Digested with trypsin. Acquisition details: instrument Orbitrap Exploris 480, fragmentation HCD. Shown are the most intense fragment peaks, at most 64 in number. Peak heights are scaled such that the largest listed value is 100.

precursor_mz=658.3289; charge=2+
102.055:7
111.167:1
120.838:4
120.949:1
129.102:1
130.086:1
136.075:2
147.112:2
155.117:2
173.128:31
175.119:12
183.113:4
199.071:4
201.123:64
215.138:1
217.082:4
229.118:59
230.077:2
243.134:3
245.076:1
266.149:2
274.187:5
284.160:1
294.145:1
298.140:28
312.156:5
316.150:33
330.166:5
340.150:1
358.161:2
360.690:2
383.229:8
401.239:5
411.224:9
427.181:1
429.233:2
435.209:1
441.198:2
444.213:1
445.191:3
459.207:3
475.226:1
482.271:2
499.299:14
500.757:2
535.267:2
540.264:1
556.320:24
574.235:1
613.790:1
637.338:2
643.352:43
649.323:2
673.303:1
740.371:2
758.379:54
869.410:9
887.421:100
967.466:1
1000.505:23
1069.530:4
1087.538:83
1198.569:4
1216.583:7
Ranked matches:
- VESIEDSGPQVR | 0.99
Mods: none
Mass error: +1.3 ppm
Explained intensity: 89%
Cleavages seen: 10 of 11
Observed mass: 1314.643 Da
Interpreted peaks: {"175.119": "y1 +R", "274.187": "y2 +V", "499.299": "y4 +PQ", "556.320": "y5 +G", "643.352": "y6 +S", "758.379": "y7 +D", "887.421": "y8 +E", "444.213": "y8^2", "1000.505": "y9 +I", "500.757": "y9^2", "1087.538": "y10 +S", "1216.583": "y11 +E", "229.118": "b2 +VE", "316.150": "b3 +S", "429.233": "b4 +I", "673.303": "b6 +ED", "482.271": "y4-NH3", "740.371": "y7-H2O", "869.410": "y8-H2O", "435.209": "y8-H2O^2", "1069.530": "y10-H2O", "535.267": "y10-H2O^2", "1198.569": "y11-H2O", "298.140": "b3-H2O", "411.224": "b4-H2O", "540.264": "b5-H2O", "201.123": "a2", "401.239": "a4", "649.323": "precursor-H2O^2", "199.071": "internal-ES-H2O", "215.138": "internal-IE-CO", "217.082": "internal-ES", "243.134": "internal-IE", "245.076": "internal-ED", "312.156": "internal-ESI-H2O", "330.166": "internal-ESI", "340.150": "internal-IED-H2O", "358.161": "internal-IED", "445.191": "internal-SIED", "459.207": "internal-ESIE", "102.055": "immonium E"}